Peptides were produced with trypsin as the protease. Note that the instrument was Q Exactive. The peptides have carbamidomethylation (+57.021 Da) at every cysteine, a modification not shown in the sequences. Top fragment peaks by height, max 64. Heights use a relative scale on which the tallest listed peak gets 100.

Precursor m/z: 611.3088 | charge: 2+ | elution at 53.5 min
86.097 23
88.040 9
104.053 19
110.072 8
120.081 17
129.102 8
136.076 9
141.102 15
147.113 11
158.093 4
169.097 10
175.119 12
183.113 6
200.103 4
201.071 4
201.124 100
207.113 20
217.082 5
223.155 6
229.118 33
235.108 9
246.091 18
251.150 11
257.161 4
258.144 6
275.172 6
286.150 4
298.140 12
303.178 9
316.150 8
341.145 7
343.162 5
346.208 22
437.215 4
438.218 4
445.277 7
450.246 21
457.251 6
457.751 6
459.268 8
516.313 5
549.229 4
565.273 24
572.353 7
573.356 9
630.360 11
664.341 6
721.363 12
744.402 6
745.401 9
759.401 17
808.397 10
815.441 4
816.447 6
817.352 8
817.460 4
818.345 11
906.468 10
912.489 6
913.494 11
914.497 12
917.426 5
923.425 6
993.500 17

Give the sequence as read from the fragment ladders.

With m/z 611.3088 and charge 2+, the precursor has a neutral mass of 1220.603 Da.

In the y series, reading runs from the C-terminus and begins at water plus a proton (19.018):
y1 147.113: +128.095 = K
y2 275.172: +128.059 = Q
y3 346.208: +71.036 = A
y4 445.277: +99.069 = V
y5 516.313: +71.036 = A
y6 630.360: +114.047 = N
y7 759.401: +129.041 = E
y8 906.468: +147.067 = F
y9 993.500: +87.032 = S
MH+ exceeds the last y ion by 228.11, corresponding to possibly D + L/I, or E + V, or M + P (order not shown)

The b ions, taken from the N-terminus, build up from a proton (1.007):
b2 229.118: +228.111 = possibly D + L/I, or E + V, or M + P (order not shown)
b3 316.150: +87.032 = S

Partial sequence: (228.111 Da)SFENAVAQK.

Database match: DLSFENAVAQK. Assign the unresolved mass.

228.111 = DL (calculated 228.111)
Calculated mass 1220.604 Da; observed 1220.603 Da.

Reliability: 99%
Annotated peaks:
147.113 → y1
275.172 → y2
346.208 → y3
445.277 → y4
516.313 → y5
630.360 → y6
759.401 → y7
906.468 → y8
993.500 → y9
229.118 → b2
316.150 → b3
129.102 → y1-18
257.161 → y2-18
258.144 → y2-17
298.140 → b3-18
88.040 → a1
201.124 → a2
200.103 → internal-AQ
207.113 → internal-SF-28
235.108 → internal-SF
86.097 → L/I immonium
120.081 → F immonium
Looks chimeric with: MNIDASSSTDSGVDFGAR [z=3] - y1 175.119, b2 246.091, y3 303.178, y4 450.246, y5 565.273, y6 664.341, y7 721.363, y8 808.397, y9 923.425